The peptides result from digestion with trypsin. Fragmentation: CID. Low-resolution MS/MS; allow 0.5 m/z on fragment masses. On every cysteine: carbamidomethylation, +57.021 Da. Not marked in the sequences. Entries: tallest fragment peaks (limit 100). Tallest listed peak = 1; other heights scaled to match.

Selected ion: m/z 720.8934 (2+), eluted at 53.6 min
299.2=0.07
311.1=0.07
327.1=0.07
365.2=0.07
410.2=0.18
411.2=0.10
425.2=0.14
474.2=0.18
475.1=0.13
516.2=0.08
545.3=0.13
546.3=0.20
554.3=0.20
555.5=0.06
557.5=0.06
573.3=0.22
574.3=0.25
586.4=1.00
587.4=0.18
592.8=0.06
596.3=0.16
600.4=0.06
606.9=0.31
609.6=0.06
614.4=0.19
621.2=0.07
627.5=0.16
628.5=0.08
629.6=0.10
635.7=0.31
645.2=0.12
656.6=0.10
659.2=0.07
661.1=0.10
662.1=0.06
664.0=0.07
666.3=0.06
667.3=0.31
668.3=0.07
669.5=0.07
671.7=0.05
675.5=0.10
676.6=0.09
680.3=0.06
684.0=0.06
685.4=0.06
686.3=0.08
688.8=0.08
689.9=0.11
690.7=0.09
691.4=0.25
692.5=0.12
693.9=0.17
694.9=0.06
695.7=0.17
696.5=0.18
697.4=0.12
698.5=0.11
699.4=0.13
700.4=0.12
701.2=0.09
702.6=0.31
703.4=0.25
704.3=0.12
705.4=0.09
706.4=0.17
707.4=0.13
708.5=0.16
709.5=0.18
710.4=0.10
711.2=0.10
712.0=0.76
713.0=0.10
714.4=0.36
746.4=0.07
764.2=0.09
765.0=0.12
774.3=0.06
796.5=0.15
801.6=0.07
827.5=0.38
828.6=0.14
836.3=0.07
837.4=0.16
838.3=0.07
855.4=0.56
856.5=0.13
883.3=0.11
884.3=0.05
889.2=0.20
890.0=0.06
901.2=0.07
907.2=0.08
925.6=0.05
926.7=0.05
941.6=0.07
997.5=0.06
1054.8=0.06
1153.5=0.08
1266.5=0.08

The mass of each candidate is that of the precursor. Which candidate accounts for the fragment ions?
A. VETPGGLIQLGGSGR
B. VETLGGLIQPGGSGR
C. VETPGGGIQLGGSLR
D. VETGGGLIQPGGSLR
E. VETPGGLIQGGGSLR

VETGGGLIQPGGSLR, labeled D.

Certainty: very high, 99%
Explained peaks:
586.4: y(6)
587.4: y(6) isotope
596.3: b(7)-18
606.9: y(13)^2
614.4: b(7)
696.5: y(7)-18
709.5: b(8)-18
710.4: b(8)-18 isotope
712.0: prec-18^2
714.4: y(7)
827.5: y(8)
828.6: y(8) isotope
837.4: b(9)-18
838.3: b(9)-18 isotope
855.4: b(9)
856.5: b(9) isotope
997.5: y(10)